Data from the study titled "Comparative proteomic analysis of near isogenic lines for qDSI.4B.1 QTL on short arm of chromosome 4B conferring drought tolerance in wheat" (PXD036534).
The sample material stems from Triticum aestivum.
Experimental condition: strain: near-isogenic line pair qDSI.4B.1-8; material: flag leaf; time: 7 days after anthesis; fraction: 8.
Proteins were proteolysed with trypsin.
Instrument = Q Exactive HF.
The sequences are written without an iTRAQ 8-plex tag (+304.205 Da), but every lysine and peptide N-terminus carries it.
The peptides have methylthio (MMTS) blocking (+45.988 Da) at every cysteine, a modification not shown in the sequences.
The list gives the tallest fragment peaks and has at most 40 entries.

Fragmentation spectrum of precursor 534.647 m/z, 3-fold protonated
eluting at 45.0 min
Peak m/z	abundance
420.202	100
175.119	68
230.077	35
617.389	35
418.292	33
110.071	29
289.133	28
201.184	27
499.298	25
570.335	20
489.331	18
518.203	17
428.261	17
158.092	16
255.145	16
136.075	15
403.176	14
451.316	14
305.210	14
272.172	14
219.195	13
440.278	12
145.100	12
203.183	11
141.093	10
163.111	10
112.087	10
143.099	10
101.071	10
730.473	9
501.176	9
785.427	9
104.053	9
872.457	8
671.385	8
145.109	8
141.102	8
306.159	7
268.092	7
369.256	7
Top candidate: IAQLSNTAAGVPR
Estimated confidence: 0.99
Calculated monoisotopic mass: 1600.9204 Da | Explained intensity: 44% | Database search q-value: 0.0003 | Order not fixed by the main ion series: G10-V11
Identified fragments: 175.119 y1, 272.172 y2, 428.261 y4, 499.298 y5, 570.335 y6, 671.385 y7, 785.427 y8, 872.457 y9, 418.292 b1, 489.331 b2, 617.389 b3, 730.473 b4, 158.092 y1-17, 255.145 y2-17, 101.071 imm Q, 112.087 imm R-17, 305.210 tag ion